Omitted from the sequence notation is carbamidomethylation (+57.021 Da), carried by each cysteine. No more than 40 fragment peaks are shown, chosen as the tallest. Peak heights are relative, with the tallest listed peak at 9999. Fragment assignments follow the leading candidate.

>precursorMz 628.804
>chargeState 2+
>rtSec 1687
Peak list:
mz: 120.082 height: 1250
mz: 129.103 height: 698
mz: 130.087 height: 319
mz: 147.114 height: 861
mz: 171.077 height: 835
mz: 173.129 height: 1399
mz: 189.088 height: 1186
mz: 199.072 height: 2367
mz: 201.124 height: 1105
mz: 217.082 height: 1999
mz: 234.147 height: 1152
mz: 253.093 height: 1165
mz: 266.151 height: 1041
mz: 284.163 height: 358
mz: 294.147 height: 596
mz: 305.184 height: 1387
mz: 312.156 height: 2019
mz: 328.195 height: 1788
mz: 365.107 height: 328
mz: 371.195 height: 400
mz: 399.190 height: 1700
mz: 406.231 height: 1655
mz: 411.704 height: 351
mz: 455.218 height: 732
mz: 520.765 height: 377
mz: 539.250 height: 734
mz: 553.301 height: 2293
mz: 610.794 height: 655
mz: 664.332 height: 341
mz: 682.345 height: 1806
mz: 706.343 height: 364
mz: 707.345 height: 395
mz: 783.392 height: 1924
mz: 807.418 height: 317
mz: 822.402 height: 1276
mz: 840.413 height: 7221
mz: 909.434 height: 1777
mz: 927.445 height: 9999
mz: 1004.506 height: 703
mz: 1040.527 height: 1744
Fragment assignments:
927.445 y9
840.413 y8
199.072 b2-H2O
553.301 y5
312.156 b3-H2O
217.082 b2
783.392 y7
682.345 y6
909.434 y9-H2O
1040.527 y10
399.190 b4-H2O
406.231 y4
173.129 internal-SL-CO
305.184 y3
822.402 y8-H2O
120.082 imm(F)
189.088 a2
234.147 y2
201.124 internal-SL
147.114 y1
455.218 y9-H2O++
129.103 y1-H2O
520.765 y10++
411.704 y8-H2O++
664.332 y6-H2O
130.087 y1-NH3
Peptide candidates:
1) ESLSGTEFTASK [almost certain, 99%]
Elemental formula: C53H85N13O22 | Intensity explained: 83% | Protein match: snRNA-activating protein complex subunit 1 (SNAPC1, Q16533) | Protein positions: 352-363 | Organism: Homo sapiens | Measured neutral mass: 1255.593 Da | Order taken from the database: E1-S2

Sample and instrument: Species sampled: Homo sapiens. Fragmentation by HCD.